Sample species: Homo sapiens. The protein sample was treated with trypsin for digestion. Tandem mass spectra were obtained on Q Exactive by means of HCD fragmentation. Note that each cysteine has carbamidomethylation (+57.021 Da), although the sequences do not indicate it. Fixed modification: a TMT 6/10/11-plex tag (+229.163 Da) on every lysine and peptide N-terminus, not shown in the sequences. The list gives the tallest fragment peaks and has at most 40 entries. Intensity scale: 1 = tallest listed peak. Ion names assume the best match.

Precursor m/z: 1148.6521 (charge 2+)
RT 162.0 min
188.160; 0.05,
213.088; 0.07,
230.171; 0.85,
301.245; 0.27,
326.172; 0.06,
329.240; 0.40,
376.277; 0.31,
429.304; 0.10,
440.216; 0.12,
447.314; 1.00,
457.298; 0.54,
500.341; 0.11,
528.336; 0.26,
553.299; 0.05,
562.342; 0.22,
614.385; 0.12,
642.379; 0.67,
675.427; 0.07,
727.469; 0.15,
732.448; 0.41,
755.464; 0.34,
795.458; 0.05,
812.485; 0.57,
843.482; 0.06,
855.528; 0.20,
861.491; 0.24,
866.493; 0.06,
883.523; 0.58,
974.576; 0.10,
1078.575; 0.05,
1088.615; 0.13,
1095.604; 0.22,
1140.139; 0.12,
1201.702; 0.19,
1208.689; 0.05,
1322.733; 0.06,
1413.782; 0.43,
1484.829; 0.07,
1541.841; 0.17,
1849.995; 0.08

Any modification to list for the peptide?
Nope.

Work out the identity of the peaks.
y1+ +K: 376.277
y2+ +A: 447.314
y3+ +D: 562.342
y4+ +L: 675.427
y5+ +G: 732.448
y6+ +E: 861.491
y7+ +I: 974.576
y8+ +N: 1088.615
y9+ +I: 1201.702
y11+ +PD: 1413.782
y12+ +A: 1484.829
y13+ +G: 1541.841
b1+ +V: 329.240
b2+ +Q: 457.298
b3+ +A: 528.336
b4+ +N: 642.379
b5+ +L: 755.464
b6+ +G: 812.485
b7+ +A: 883.523
b9+ +PD: 1095.604
b10+ +I: 1208.689
b11+ +N: 1322.733
b16+: 1849.995
y6-H2O+: 843.482
b6-NH3+: 795.458
b7-NH3+: 866.493
b9-NH3+: 1078.575
a1+: 301.245
a2+: 429.304
a3+: 500.341
a4+: 614.385
a5+: 727.469
a7+: 855.528
prec-NH3++: 1140.139
int PD: 213.088
int PDI: 326.172
int PDIN: 440.216
int PDINI: 553.299
whole tag: 230.171

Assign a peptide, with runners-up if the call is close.
VQANLGAPDINIEGLDAK
P(correct): 99%

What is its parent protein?
Neuroblast differentiation-associated protein AHNAK (AHNAK, Q09666), residues 5164 to 5181.

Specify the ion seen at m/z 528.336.
The peak at m/z 528.336 is the ion b3+, which here means the first 3 residues (VQA), charge 1+.

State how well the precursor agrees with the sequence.
The calculated m/z comes out at 1148.6493, for an error of +2.5 ppm.